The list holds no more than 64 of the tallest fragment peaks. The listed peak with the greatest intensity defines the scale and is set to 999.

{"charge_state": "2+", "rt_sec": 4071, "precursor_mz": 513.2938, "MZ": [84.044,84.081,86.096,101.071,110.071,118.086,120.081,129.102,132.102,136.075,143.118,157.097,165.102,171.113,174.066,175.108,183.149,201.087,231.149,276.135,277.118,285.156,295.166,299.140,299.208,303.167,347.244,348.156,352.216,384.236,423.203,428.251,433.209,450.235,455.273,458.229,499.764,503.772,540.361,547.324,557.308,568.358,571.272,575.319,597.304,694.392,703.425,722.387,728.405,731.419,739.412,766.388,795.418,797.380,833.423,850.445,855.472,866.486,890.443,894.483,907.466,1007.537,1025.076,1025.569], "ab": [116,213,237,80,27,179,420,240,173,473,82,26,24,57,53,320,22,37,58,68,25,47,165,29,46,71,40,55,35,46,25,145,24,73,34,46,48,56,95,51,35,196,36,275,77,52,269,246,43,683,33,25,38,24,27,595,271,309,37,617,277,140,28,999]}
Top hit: AVGRALYYL
Confidence: 99%
PTMs: none
Monoisotopic mass: 1024.5706 Da
Precursor error: +2.4 ppm
Share of listed intensity explained: 40%
Bonds covered: 6 of 8
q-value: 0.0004
Organism: Homo sapiens
Observed mass: 1024.573 Da
Residues the ladder does not order: A1-V2, G3-R4
Ions assigned: {"86.096": "L/I immonium", "132.102": "y1", "136.075": "Y immonium", "143.118": "a2", "171.113": "b2", "295.166": "y2", "384.236": "b4", "455.273": "b5", "458.229": "y3", "540.361": "a6", "568.358": "b6", "703.425": "a7", "731.419": "b7", "855.472": "y7", "866.486": "a8", "894.483": "b8"}
Another precursor seems to contribute: KVAEFFQGV (2+), giving y1 118.086, y2 175.108, b3 299.208, y3 303.167, b4 428.251, y4 450.235, b5 575.319, y5 597.304, b6 722.387, y7 797.380, b7 850.445, b8 907.466

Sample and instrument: Source species: Homo sapiens. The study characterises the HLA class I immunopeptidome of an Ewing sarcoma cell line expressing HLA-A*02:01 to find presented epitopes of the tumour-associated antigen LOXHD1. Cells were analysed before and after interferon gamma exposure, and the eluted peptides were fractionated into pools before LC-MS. The sample: run type: fraction series; strain: SK-N-MC expressing HLA-A*02:01; material: cells; health: Ewing sarcoma; treatment: untreated; extract: HLA class I peptides (bb7.2 immunoprecipitation); fraction: 5. Digestion protocol: none (no protease). MS used: Orbitrap Fusion.